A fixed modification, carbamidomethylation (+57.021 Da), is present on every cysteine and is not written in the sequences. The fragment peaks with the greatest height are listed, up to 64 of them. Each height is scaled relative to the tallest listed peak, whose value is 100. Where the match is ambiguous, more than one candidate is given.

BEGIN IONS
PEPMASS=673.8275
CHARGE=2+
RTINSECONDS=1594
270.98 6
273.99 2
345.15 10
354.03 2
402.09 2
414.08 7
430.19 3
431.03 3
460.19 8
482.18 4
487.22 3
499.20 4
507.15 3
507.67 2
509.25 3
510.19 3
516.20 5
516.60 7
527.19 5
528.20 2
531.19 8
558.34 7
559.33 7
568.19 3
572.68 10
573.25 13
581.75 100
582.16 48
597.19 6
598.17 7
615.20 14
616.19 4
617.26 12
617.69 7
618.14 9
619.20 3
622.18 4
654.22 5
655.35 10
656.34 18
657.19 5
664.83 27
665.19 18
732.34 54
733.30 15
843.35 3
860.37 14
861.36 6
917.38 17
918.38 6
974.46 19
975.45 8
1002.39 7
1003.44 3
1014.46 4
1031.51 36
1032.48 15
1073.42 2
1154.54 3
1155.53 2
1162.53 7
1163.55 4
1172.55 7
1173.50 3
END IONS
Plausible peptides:
  LAMGGGQGGSADAVR: 99%
Modified residues: none
Chemical formula: C53H91N19O20S
Theoretical neutral mass: 1345.6408 Da
Cleavages seen: 12 of 14
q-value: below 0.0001
Observed mass: 1345.640 Da
Order taken from the database: G8-S10
Peak labels: 581.75 y13++; 732.34 y8; 1031.51 y12; 664.83 precursor-H2O++; 974.46 y11; 917.38 y10; 1032.48 y12 isotope; 733.30 y8 isotope; 615.20 b7; 860.37 y9; 617.26 y14++; 572.68 y13-H2O++; 345.15 y3; 531.19 y5; 975.45 y11 isotope; 460.19 y4; 1172.55 b14; 1002.39 b12; 598.17 b7-NH3; 1162.53 y13; 597.19 b7-H2O; 861.36 y9 isotope; 918.38 y10 isotope; 516.20 y12++; 654.22 b8-H2O; 616.19 b7 isotope; 1163.55 y13 isotope; 1014.46 y12-NH3; 487.22 b6; 1003.44 b12 isotope; 430.19 b5; 1154.54 b14-H2O; 1173.50 b14 isotope; 843.35 y9-NH3; 273.99 y2; 1073.42 b13; 402.09 a5

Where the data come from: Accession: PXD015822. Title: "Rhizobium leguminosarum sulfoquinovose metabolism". The biological source of the sample is Rhizobium cf. leguminosarum. Conditions of this sample: material: whole cell lysate; treatment: sulfoquinovose. Protease: trypsin. How were the spectra acquired? On LTQ Orbitrap Elite, using CID. Expect fragment mass errors of up to 0.5 m/z.